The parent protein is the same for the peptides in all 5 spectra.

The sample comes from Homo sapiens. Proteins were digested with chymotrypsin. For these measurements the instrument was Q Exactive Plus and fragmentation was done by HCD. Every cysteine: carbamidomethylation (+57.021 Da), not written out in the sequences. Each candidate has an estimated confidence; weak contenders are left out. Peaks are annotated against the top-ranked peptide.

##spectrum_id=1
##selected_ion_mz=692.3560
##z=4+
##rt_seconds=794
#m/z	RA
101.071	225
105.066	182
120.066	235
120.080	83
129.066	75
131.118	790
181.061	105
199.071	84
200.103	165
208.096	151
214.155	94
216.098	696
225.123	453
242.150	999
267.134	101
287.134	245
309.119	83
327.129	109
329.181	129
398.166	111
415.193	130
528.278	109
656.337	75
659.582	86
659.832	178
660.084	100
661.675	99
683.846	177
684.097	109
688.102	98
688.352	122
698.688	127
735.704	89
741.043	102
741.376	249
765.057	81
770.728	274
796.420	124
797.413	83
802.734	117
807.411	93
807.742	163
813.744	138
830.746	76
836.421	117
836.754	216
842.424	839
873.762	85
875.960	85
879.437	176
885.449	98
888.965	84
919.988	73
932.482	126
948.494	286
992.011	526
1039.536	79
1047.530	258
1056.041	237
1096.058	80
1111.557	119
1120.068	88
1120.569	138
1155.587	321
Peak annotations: y1 (120.066), y2 (267.134), y7 (796.420), y9 (1039.536), y16++ (919.988), y17++ (948.494), y18++ (992.011), y18+++ (661.675), y19++ (1056.041), y20++ (1120.068), y21++ (1155.587), y21+++ (770.728), y23+++ (842.424), b2 (242.150), b3 (329.181), b5 (528.278), b6 (656.337), y15-NH3++ (875.960), y19-NH3++ (1047.530), y20-NH3++ (1111.557), b2-NH3 (225.123), a2 (214.155), precursor-NH3++++ (688.102), internal-GA (129.066), internal-QA (200.103), internal-QS (216.098), internal-SQA (287.134), internal-QSQA (415.193), immonium Q (101.071), immonium F (120.080), precursor-NH3++++ iso1 (688.352), y20++ iso1 (1120.569)
Proposed sequence: LQSQAQQSGAQQTKKDKDKKN[Deamidated]ASFT
Confidence: 90%

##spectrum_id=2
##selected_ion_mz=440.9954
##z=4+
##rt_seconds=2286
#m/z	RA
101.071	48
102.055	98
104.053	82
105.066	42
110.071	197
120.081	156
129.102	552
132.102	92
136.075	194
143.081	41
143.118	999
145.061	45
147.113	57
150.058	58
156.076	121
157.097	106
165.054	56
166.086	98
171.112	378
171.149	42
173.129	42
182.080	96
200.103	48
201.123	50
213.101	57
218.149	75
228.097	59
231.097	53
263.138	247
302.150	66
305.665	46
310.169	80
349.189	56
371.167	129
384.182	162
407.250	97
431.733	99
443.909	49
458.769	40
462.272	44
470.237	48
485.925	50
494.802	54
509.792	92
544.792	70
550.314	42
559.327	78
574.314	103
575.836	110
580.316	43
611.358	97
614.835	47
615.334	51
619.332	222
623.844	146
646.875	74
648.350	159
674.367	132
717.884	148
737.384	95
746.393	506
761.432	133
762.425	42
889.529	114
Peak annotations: y1 (147.113), y2 (218.149), y3 (349.189), y6 (648.350), y7 (761.432), y8 (889.529), y9++ (494.802), y10++ (559.327), y11++ (623.844), y12++ (674.367), y13++ (717.884), y14++ (746.393), b2 (171.112), y1-H2O (129.102), y2-NH3 (201.123), y10-H2O++ (550.314), y11-H2O++ (614.835), y11-NH3++ (615.334), y14-H2O++ (737.384), a2 (143.118), internal-GS (145.061), internal-VG (157.097), internal-TE (231.097), immonium E (102.055), immonium M (104.053)
Proposed sequence: AVVGSTEEVKIGNKMAK
Confidence: 99%

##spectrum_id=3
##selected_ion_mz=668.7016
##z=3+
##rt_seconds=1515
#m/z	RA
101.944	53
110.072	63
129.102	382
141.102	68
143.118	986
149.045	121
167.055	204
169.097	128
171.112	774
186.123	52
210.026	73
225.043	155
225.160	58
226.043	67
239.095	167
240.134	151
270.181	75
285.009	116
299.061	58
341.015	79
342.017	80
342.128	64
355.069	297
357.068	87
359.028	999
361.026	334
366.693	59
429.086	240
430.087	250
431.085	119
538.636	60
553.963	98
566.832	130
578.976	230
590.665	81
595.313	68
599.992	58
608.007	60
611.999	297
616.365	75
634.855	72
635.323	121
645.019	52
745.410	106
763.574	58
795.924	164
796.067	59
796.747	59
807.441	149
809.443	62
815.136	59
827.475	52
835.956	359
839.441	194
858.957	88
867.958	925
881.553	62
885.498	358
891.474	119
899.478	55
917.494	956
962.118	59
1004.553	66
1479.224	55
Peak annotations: y8 (891.474), y9 (1004.553), y10++ (566.832), y11++ (616.365), y13++ (745.410), y14++ (795.924), y15++ (839.441), y16++ (867.958), y16+++ (578.976), y17++ (917.494), y17+++ (611.999), y18+++ (645.019), b2 (171.112), b3 (270.181), y8-CH4SO (827.475), y16-CH4SO++ (835.956), y16-H2O++ (858.957), y17-CH4SO++ (885.498), a2 (143.118)
Proposed sequence: AVVGSTEEVKIGNKM[Oxidation]AKAR
Confidence: 99%

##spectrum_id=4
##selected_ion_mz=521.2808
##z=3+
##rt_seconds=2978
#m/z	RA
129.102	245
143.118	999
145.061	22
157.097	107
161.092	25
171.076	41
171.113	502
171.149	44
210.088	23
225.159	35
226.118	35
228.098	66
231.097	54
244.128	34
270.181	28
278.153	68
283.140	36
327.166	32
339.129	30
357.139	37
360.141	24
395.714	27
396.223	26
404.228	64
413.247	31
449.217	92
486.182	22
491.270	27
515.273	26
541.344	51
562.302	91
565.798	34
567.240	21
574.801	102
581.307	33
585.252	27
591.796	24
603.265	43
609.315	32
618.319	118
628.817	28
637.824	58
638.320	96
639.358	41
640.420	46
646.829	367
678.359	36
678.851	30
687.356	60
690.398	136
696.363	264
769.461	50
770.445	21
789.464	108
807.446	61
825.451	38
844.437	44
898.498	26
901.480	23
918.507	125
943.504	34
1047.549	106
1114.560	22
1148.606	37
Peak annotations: y2 (278.153), y4 (449.217), y5 (562.302), y6 (690.398), y7 (789.464), y8 (918.507), y9 (1047.549), y10 (1148.606), y10++ (574.801), y11++ (618.319), y12++ (646.829), y13++ (696.363), b2 (171.113), b3 (270.181), y8-NH3 (901.480), y10-H2O++ (565.798), y11-H2O++ (609.315), y12-H2O++ (637.824), y12-NH3++ (638.320), y13-H2O++ (687.356), b5-H2O (396.223), a2 (143.118), internal-VG-CO (129.102), internal-GS (145.061), internal-VG (157.097), internal-VGS-H2O (226.118), internal-TE (231.097), internal-VGS (244.128), internal-TEE (360.141), internal-KIGN (413.247)
Proposed sequence: AVVGSTEEVKIGNKM
Confidence: 99%

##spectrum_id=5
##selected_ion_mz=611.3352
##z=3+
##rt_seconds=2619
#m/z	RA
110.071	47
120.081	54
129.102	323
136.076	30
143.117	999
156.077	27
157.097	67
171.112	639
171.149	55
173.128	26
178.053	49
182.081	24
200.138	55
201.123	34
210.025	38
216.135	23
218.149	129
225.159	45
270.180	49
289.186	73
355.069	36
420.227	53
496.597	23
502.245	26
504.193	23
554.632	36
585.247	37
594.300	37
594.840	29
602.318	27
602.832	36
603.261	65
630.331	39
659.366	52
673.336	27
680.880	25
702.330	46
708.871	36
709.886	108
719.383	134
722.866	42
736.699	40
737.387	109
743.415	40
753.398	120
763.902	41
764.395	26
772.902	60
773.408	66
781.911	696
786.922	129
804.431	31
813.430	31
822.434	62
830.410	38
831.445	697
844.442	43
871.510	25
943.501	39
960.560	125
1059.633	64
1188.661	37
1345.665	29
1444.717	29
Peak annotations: y2 (218.149), y3 (289.186), y4 (420.227), y7 (719.383), y9 (960.560), y10 (1059.633), y11 (1188.661), y11++ (594.840), y12++ (659.366), y13++ (709.886), y14++ (753.398), y15++ (781.911), y16++ (831.445), y16+++ (554.632), b2 (171.112), b3 (270.180), y2-H2O (200.138), y2-NH3 (201.123), y15-H2O++ (772.902), y15-NH3++ (773.408), y16-H2O++ (822.434), b15-NH3++ (763.902), a2 (143.117), internal-VG-CO (129.102), internal-VG (157.097)
Proposed sequence: AVVGSTEEVKIGNKMAKA
Confidence: 99%

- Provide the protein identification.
  Septin-11 (SEPTIN11, Q9NVA2).

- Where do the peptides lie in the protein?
  AVVGSTEEVKIGNKM (235-249), AVVGSTEEVKIGNKMAK (235-251), AVVGSTEEVKIGNKMAKA (235-252), AVVGSTEEVKIGNKMAKAR (235-253), LQSQAQQSGAQQTKKDKDKKNASFT (405-429).

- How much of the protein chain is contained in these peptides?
  44/429 residues (10%).